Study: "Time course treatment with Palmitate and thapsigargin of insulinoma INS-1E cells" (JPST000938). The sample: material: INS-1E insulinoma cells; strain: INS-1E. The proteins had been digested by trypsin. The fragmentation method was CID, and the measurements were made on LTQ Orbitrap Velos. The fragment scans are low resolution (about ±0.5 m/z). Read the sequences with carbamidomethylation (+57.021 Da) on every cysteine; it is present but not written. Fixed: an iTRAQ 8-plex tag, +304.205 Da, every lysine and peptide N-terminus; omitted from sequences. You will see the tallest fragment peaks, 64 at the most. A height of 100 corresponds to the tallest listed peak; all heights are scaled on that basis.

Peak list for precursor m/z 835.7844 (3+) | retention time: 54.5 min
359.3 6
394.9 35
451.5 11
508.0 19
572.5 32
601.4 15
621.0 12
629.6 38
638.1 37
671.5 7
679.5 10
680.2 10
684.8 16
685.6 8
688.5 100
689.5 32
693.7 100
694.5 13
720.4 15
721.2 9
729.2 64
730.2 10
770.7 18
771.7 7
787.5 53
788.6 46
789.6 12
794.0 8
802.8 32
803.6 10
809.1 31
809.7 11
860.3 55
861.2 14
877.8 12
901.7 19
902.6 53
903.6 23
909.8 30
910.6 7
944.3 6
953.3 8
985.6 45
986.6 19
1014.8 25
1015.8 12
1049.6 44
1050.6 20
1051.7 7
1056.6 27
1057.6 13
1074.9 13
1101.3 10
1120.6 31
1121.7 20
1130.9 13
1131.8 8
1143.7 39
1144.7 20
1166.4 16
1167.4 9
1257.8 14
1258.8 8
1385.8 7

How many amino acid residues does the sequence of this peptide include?
19 residues in total.

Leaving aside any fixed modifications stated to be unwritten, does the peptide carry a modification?
Yes. Modification entry: oxidation on M11.

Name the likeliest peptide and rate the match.
IRVDILENQAM[Oxidation]DVSNQLAR (confident)

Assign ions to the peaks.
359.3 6 y3
394.9 35 b4^2
451.5 11 b5^2
508.0 19 b6^2
572.5 32 b7^2
601.4 15 y5
621.0 12 unassigned
629.6 38 b8^2
638.1 37 unassigned
671.5 7 y6-NH3
679.5 10 unassigned
680.2 10 unassigned
684.8 16 unassigned
685.6 8 unassigned
688.5 100 y6
689.5 32 y6 iso1
693.7 100 b9^2
694.5 13 unassigned
720.4 15 unassigned
721.2 9 unassigned
729.2 64 b10^2
730.2 10 unassigned
770.7 18 unassigned
771.7 7 unassigned
787.5 53 y7
788.6 46 unassigned
789.6 12 unassigned
794.0 8 unassigned
802.8 32 b11^2 or y14^2
803.6 10 unassigned
809.1 31 unassigned
809.7 11 unassigned
860.3 55 b12^2
861.2 14 unassigned
877.8 12 unassigned
901.7 19 b5
902.6 53 y8
903.6 23 y8 iso1
909.8 30 b13^2
910.6 7 unassigned
944.3 6 b14-H2O^2
953.3 8 b14^2
985.6 45 unassigned
986.6 19 unassigned
1014.8 25 b6
1015.8 12 b6 iso1
1049.6 44 y9
1050.6 20 y9 iso1
1051.7 7 unassigned
1056.6 27 unassigned
1057.6 13 unassigned
1074.9 13 unassigned
1101.3 10 unassigned
1120.6 31 y10
1121.7 20 y10 iso1
1130.9 13 b17^2
1131.8 8 unassigned
1143.7 39 b7
1144.7 20 b7 iso1
1166.4 16 b18^2
1167.4 9 unassigned
1257.8 14 b8
1258.8 8 b8 iso1
1385.8 7 b9

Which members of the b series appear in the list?
b4, b5, b6, b7, b8, b9, b10, b12, b13, b14, b17 and b18.

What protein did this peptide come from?
Glutathione S-transferase Mu 4 (Gstm4, Q5BK56, Rattus norvegicus), residues 95 to 113 (other genes whose proteins hold it: 2).

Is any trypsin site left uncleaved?
Uncut after R2; total 1.

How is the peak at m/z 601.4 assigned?
m/z 601.4 is assigned as y5, that is, the last 5 residues (NQLAR), charge 1+.